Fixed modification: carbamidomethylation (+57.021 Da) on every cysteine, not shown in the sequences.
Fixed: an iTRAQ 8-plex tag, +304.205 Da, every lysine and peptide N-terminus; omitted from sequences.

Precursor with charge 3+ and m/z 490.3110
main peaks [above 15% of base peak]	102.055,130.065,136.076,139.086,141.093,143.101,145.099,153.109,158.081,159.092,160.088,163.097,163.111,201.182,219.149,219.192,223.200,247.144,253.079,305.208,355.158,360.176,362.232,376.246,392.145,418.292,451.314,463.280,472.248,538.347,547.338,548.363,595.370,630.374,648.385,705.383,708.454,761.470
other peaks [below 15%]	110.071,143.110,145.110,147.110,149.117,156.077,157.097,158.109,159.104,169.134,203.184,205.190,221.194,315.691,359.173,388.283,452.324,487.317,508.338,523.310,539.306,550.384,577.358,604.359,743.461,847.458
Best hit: LETIIGSK
Certainty: secure, 99%
Alternatives: none found
Mods: only the fixed ones | Explained intensity: 34% | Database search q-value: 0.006 | Organism: Penaeus vannamei
Fragment matches: immonium E (102.06), b1 (418.29), y1 (451.31), y2 (538.35), b2 (547.34), y3-H2O (577.36), y3 (595.37), b3-H2O (630.37), b3 (648.39), y4 (708.45), b4-H2O (743.46), b4 (761.47)

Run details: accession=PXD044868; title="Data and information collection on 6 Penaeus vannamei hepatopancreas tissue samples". Taxonomy: Penaeus vannamei. Sample details: material: hepatopancreas; treatment: white spot syndrome virus infection; time: 12 h post infection. Digestion: trypsin. Spectra from Q Exactive HF.